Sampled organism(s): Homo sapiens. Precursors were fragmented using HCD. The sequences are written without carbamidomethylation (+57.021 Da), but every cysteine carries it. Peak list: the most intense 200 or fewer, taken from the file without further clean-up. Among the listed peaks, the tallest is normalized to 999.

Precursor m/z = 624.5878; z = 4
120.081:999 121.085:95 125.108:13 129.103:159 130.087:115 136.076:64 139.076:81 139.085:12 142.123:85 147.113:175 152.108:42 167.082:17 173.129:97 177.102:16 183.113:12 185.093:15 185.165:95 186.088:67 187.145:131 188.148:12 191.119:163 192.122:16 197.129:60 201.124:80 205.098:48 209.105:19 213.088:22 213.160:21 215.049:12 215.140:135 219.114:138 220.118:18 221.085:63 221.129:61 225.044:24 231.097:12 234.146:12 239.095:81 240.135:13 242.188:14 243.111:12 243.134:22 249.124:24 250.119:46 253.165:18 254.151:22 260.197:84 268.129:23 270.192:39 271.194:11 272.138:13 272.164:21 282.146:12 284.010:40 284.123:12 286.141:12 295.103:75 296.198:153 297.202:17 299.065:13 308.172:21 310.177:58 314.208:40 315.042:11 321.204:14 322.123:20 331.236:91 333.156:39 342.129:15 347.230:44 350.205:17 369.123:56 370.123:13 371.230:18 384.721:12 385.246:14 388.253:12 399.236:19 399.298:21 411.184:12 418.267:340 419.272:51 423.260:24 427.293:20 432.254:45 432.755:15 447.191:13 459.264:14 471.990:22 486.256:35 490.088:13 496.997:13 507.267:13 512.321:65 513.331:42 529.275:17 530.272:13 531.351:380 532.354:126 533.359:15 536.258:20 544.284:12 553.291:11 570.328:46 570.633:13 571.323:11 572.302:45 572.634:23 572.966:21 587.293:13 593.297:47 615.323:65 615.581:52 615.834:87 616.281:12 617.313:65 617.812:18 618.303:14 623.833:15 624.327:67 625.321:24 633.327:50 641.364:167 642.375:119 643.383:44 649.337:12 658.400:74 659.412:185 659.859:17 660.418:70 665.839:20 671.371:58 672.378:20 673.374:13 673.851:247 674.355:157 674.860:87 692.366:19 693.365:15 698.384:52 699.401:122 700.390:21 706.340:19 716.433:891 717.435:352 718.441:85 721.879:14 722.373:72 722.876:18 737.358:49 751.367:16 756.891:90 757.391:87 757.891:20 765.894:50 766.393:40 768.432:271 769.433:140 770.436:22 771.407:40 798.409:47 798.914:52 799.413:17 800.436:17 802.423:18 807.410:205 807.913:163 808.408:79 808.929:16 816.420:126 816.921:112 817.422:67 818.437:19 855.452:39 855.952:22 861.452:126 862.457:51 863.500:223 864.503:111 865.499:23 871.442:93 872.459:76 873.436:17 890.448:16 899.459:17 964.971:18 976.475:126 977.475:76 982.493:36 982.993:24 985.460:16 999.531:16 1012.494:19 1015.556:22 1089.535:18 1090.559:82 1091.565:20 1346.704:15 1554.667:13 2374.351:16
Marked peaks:
120.08 immonium F
121.09 immonium F isotope
129.10 a1
130.09 y1-NH3
147.11 y1
167.08 int(PS-H2O)
177.10 int(FG-CO)
185.09 int(PS)
186.09 int(GQ)
201.12 y4-NH3++
205.10 int(FG)
215.14 int(EL-CO)
221.13 int(TF-CO)
242.19 y2-H2O
243.13 int(EL)
249.12 int(TF)
260.20 y2
268.13 int(PST-H2O)
270.19 int(LR)
271.19 int(LR) isotope
286.14 int(PST)
314.21 y3-NH3
321.20 y6-H2O++
331.24 y3
333.16 int(FGQ)
350.21 y7-NH3++
385.25 int(LSAL)
399.24 int(LRE)
418.27 y4
419.27 y4 isotope
432.25 y8++
432.76 y8++ isotope
512.32 int(LREL)
531.35 y5
532.35 y5 isotope
533.36 y5 2nd isotope
659.41 y6
660.42 y6 isotope
699.40 y7-NH3
716.43 y7
717.44 y7 isotope
718.44 y7 2nd isotope
722.37 b19+++
863.50 y8
864.50 y8 isotope
865.50 y8 2nd isotope
Peptide: (carb)-LSLNNNHLRELPSTFGQLSALK
P(correct): 90%
Modified residues: carbamylation on the N-terminus | Chemical formula: C109H179N33O34 | Calculated mass: 2494.3292 Da | Protein match: Leucine-rich repeat-containing protein 57 (LRRC57, Q8N9N7) | Taxon: Homo sapiens